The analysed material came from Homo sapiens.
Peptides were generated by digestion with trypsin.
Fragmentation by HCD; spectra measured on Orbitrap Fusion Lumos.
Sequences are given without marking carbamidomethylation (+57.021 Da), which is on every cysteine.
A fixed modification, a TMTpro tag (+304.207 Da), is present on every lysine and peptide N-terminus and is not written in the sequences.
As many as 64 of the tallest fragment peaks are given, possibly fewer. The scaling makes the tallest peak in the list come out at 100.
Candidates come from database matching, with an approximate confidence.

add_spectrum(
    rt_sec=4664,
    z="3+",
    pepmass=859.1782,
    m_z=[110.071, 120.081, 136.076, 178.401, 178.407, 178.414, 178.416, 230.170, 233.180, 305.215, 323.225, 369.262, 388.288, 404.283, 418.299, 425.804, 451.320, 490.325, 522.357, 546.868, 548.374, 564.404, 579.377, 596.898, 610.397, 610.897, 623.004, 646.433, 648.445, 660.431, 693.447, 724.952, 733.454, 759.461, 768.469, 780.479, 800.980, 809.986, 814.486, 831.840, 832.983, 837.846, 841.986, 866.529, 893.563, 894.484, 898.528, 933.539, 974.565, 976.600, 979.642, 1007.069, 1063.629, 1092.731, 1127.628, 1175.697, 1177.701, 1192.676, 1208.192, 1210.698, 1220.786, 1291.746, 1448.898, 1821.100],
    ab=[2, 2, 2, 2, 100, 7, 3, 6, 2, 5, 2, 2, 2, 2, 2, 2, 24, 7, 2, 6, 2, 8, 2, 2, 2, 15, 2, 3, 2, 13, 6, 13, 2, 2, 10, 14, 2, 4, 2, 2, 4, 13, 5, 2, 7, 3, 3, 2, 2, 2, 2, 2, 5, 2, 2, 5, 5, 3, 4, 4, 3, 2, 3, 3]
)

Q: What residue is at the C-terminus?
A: K = lysine.

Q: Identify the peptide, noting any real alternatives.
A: KLELQVESM[Oxidation]LSEIK, probability 99%

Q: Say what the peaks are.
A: y1 = 451.320, y2 = 564.404, y3 = 693.447, y4 = 780.479, y5 = 893.563, y7 = 1127.628, b1^2+ = 369.262, b2^2+ = 425.804, b3 = 979.642, b3^2+ = 490.325, b4 = 1092.731, b4^2+ = 546.868, b5 = 1220.786, b5^2+ = 610.897, b6^2+ = 660.431, b7 = 1448.898, b7^2+ = 724.952, b8^2+ = 768.469, b9^2+ = 841.986, b10^2+ = 898.528, y6-CH4SO = 976.600, y7-CH4SO = 1063.629, y8-CH4SO = 1192.676, y9-CH4SO = 1291.746, b8-H2O^2+ = 759.461, b9-H2O^2+ = 832.983, b11-NH3^2+ = 933.539, precursor-CH4SO^3+ = 837.846, whole tag = 305.215

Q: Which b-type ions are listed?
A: b1, b2, b3, b4, b5, b6, b7, b8, b9 and b10.

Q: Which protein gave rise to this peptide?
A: Optineurin (OPTN, Q96CV9), residues 360 to 373.

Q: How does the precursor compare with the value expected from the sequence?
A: The m/z should be 859.1781 in theory, so the error is +0.1 ppm.

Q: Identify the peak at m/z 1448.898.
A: The signal at m/z 1448.898 is annotated b7: the first 7 residues (KLELQVE), charge 1+.